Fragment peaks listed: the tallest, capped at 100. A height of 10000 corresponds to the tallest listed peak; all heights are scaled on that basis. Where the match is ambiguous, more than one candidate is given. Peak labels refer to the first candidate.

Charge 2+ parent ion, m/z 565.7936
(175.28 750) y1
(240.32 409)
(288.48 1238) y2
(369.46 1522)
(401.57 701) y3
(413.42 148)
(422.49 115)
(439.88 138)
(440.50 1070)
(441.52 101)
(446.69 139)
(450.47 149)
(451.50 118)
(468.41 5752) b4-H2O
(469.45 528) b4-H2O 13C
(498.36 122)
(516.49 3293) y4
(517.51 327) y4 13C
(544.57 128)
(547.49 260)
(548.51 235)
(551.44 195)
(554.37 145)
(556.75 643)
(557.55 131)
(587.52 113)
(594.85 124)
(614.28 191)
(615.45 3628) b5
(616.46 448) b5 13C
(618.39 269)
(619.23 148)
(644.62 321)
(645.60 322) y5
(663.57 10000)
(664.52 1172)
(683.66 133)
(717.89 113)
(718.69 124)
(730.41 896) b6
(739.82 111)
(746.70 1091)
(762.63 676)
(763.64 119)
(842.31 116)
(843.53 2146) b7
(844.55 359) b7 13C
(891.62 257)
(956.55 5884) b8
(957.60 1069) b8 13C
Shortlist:
- ALWDEDLLR | 75%
- anything else | 25%
Observed mass: 1129.573 Da

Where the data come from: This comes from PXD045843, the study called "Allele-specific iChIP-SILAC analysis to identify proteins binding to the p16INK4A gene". The biological source of the sample is Homo sapiens. Conditions of this sample: strain: HCT116; material: cells; treatment: anti-FLAG immunoprecipitation (iChIP of p16INK4A locus). The proteins had been digested by trypsin. Recorded with CID fragmentation (instrument: LTQ Orbitrap Velos). Fragment masses are of low resolution, good to about 0.5 m/z.